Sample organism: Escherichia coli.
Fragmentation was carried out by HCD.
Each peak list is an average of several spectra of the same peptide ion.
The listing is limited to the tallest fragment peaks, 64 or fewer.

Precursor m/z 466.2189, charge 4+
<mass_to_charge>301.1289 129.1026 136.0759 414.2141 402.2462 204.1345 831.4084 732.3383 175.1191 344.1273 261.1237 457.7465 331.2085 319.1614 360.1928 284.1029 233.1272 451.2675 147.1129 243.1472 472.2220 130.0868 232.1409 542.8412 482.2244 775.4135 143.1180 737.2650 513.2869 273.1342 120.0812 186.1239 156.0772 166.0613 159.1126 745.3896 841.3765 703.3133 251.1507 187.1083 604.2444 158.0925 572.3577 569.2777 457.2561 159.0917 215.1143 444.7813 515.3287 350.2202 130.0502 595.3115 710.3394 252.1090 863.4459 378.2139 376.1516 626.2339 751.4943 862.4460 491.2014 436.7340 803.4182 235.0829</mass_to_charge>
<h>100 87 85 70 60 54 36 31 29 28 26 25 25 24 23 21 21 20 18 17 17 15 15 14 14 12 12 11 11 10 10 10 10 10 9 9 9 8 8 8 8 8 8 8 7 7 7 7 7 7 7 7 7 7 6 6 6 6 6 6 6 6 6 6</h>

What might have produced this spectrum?
YHIVEGANHMDLYDGK - 0.99

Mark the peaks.
147.11 [y1] | 204.13 [y2] | 319.16 [y3] | 482.22 [y4] | 595.31 [y5] | 710.34 [y6] | 841.38 [y7] | 301.13 [b2] | 414.21 [b3] | 513.29 [b4] | 129.10 [y1-H2O] | 130.09 [y1-NH3] | 186.12 [y2-H2O] | 187.11 [y2-NH3] | 273.13 [a2] | 350.22 [internal HIV] | 136.08 [Y immonium]

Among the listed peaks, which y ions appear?
y1, y2, y3, y4, y5, y6 and y7.

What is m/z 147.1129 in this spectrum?
It is y1 at m/z 147.1129: the last residue (K), charge 1+.